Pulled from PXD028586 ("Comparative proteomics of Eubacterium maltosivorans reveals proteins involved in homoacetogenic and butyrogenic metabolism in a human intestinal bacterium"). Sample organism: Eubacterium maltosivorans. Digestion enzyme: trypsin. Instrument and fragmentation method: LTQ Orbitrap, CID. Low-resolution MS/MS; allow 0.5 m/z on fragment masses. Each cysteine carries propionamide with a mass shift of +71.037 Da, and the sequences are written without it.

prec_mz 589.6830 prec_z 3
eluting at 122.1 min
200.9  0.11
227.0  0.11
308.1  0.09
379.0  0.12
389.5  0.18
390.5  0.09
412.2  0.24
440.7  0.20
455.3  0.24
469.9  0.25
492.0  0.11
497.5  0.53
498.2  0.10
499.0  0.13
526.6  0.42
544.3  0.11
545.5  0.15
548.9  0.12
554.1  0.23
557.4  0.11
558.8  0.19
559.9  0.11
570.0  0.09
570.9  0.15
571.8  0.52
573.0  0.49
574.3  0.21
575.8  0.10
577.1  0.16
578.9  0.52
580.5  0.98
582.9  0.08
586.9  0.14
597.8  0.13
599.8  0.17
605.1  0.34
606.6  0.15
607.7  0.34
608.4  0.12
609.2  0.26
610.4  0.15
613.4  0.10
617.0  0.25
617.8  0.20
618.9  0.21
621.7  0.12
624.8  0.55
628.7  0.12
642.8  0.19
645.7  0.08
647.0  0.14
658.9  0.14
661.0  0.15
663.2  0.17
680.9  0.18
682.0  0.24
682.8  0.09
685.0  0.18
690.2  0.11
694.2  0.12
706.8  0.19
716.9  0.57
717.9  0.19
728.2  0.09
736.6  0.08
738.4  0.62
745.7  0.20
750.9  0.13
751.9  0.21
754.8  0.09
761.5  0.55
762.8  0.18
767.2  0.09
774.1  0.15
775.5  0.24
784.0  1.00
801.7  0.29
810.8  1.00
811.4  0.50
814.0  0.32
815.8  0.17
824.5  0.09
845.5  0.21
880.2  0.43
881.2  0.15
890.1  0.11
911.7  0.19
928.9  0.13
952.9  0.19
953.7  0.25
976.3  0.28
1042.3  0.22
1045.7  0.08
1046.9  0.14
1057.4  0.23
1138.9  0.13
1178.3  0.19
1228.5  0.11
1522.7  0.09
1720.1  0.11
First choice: SLEIPAVLGLGDITAAVK 0.90
Modified residues: none; Monoisotopic mass: 1766.0190 Da; Error: +4.6 ppm; Intensity explained: 20%; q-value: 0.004; Protein match: Phosphoenolpyruvate-protein phosphotransferase (ptsP, A0A4P9CE02); Location: 195-212; Neutral mass: 1766.027 Da
Peak assignments:
b9 2+	440.7
b10 2+	497.5
y12 2+	578.9
y14 2+	663.2
b15-H2O 2+	716.9
b16 2+	761.5
y16 2+	784.0
b17 2+	810.8